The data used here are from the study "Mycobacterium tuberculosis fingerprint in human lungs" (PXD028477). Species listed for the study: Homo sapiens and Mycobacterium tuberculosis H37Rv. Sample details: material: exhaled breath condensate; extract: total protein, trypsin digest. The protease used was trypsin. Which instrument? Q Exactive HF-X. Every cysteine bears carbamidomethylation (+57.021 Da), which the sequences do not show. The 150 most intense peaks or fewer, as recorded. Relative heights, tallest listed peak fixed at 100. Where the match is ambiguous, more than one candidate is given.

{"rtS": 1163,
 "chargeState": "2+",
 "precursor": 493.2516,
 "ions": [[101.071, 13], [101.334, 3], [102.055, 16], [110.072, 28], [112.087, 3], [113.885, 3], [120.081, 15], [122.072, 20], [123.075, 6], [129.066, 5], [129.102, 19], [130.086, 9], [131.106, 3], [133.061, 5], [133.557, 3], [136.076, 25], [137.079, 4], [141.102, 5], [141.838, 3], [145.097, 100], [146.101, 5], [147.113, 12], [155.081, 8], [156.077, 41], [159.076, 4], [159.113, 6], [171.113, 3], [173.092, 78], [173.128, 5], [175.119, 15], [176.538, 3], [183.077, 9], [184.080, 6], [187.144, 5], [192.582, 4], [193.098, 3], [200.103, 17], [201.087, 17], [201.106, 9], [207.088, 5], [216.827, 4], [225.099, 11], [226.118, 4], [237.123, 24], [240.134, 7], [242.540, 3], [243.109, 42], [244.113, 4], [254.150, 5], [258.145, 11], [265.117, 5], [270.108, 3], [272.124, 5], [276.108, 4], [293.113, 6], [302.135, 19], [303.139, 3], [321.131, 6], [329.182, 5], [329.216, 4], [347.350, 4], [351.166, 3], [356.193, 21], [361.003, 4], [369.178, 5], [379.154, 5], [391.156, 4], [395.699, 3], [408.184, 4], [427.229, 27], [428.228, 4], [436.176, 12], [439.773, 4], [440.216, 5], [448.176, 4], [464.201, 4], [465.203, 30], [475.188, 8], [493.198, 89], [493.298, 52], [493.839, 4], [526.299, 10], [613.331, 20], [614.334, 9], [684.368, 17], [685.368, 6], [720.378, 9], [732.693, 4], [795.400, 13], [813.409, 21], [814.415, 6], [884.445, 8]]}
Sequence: TAEASVALSH, probability 0.99
Molecular formula: C41H68N12O16; Error: +1.0 ppm; Matched intensity: 51%; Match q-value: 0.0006; Protein: Type 1 encapsulin shell protein (enc, I6WZG6); Protein's organism: Mycobacterium tuberculosis; Observed mass: 984.489 Da; Cleavage: one end was not made by the enzyme; Residues the ladder does not order: none
Fragment ions:
102.055 imm(E)
110.072 imm(H)
145.097 a2
146.101 a2 13C
155.081 b2-H2O
156.077 y1
159.076 int(AS)
171.113 int(VA)
173.092 b2
183.077 int(AE-H2O)
201.087 int(AE)
225.099 y2-H2O
240.134 int(ASV-H2O)
243.109 y2
244.113 y2 13C
258.145 int(ASV)
272.124 int(AEA)
302.135 b3
303.139 b3 13C
329.182 int(ASVA)
356.193 y3
427.229 y4
428.228 y4 13C
526.299 y5
613.331 y6
614.334 y6 13C
684.368 y7
685.368 y7 13C
795.400 y8-H2O
813.409 y8
814.415 y8 13C
884.445 y9